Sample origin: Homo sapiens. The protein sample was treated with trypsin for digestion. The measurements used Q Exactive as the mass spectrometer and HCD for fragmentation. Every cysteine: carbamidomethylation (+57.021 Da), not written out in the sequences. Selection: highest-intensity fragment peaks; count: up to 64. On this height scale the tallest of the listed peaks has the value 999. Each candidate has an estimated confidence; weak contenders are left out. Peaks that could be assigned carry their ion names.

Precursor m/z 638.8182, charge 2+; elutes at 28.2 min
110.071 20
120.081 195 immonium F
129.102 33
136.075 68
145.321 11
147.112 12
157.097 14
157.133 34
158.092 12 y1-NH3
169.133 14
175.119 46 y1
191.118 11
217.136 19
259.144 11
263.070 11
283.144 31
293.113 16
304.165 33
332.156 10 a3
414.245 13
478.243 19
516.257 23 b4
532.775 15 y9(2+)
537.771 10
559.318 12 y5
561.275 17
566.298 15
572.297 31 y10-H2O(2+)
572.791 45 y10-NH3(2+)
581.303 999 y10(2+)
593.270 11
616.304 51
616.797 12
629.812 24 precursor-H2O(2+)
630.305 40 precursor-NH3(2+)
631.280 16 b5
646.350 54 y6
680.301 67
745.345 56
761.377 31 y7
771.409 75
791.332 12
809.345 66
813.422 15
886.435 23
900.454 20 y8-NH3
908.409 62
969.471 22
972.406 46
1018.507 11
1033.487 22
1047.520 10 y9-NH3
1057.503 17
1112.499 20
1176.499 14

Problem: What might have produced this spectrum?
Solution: DPFRDSPLSSR
Reliability: 99%

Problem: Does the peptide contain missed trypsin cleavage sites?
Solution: The peptide has 1, after R4.

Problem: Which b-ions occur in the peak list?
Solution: b4 and b5.

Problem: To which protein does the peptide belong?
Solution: Heat shock protein beta-8 (HSPB8, Q9UJY1), residues 19 to 29.

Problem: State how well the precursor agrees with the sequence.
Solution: Calc. m/z 638.8177, error +0.8 ppm.